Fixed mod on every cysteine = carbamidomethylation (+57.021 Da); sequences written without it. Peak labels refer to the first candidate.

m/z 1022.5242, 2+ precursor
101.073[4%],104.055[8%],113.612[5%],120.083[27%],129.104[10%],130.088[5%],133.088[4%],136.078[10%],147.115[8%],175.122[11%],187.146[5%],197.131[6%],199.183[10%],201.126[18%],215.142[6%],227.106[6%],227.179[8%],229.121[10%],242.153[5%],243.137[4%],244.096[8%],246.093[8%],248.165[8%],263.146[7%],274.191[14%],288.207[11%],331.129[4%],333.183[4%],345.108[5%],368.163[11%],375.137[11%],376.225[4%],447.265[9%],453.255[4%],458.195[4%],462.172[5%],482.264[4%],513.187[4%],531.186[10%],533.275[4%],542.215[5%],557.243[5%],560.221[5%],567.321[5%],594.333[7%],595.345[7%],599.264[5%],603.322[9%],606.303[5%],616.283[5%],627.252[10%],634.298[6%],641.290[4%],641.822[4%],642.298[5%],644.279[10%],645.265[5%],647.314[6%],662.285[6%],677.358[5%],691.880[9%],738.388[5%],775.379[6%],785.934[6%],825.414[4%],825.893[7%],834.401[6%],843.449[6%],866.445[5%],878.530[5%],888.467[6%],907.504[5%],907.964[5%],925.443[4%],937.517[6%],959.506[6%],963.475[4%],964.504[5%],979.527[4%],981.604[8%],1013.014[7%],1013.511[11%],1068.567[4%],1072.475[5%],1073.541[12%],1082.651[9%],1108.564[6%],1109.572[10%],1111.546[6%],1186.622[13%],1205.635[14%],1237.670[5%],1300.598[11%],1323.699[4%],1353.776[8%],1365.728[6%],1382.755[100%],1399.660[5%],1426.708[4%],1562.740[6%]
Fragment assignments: 175.12 [y1] | 274.19 [y2] | 533.28 [y5] | 647.31 [y6] | 775.38 [y7] | 888.47 [y8] | 959.51 [y9] | 1073.54 [y10] | 1186.62 [y11] | 1382.76 [y13] | 691.88 [y13^2] | 246.09 [b2] | 375.14 [b3] | 462.17 [b4] | 662.29 [b6] | 1365.73 [y13-NH3] | 531.19 [b5-H2O] | 644.28 [b6-H2O] | 645.27 [b6-NH3] | 634.30 [a6] | 1013.51 [precursor-H2O^2] | 331.13 [internal NES] | 101.07 [Q immonium] | 104.06 [M immonium]
Top candidate: MNESSIPVLNALQNGSDVR
Estimated probability: 99%
Close rivals: none found
Chemical formula: C84H142N26O31S; Monoisotopic mass: 2043.0055 Da; Mass error: +13.9 ppm; Bond coverage: 13 of 18; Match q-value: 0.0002; Measured neutral mass: 2043.034 Da

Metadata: Sample details: material: bacterial cells; medium: meat simulation medium; time: exponential growth phase. Digestion was done with trypsin. Instrument and fragmentation method: Q Exactive HF-X, HCD.